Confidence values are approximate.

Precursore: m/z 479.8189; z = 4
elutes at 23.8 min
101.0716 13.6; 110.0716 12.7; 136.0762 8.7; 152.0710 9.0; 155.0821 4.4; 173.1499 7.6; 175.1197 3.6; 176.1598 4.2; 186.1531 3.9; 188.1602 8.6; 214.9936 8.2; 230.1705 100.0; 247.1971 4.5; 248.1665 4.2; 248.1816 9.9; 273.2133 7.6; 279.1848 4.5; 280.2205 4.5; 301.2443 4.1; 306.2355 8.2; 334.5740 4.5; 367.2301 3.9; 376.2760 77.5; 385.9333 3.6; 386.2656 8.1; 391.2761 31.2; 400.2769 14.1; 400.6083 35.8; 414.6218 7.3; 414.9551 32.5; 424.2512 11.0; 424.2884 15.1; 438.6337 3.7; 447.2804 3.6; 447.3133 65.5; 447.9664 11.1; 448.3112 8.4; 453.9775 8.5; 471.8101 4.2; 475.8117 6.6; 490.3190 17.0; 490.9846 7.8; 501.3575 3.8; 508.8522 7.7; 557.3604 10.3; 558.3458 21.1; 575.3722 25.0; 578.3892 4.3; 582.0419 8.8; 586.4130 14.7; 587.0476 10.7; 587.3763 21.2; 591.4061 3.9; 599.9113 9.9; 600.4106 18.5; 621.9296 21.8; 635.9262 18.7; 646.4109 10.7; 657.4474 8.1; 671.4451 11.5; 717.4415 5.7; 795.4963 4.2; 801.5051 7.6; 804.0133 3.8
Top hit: (tmt)-K(tmt)K(tmt)GPTAAQAK(tmt) (0.99)
Modified residues: a TMT 6/10/11-plex tag on the N-terminus, a TMT 6/10/11-plex tag on K1, a TMT 6/10/11-plex tag on K2 and a TMT 6/10/11-plex tag on K10
Monoisotopic mass: 1915.2390 Da
Explained intensity: 52%
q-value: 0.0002
Observed mass: 1915.246 Da
Annotated peaks:
230.1705,whole tag
376.2760,y1
447.3133,y2
400.6083,b5 3+
575.3722,y3
558.3458,y3-NH3
635.9262,b6 2+
600.4106,b5 2+
424.2884,b6 3+
101.0716,imm(Q)
671.4451,b7 2+
447.9664,b7 3+
646.4109,y4
557.3604,y3-H2O
717.4415,y5
334.5740,b3 3+
591.4061,b5-H2O 2+
501.3575,b3 2+

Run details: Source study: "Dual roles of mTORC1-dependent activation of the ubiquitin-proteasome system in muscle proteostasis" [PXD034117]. Sample from Mus musculus. Gastrocnemius or tibialis anterior lysed in SDC, trypsin digested, TMT 10-plex labeled, high-pH fractionated into 12 fractions; nanoLC (EASY-nLC 1000, C18, 90 min gradient) on Q Exactive HF, HCD. Sample details: material: skeletal muscle. Digest: trypsin. Data were collected on Q Exactive HF.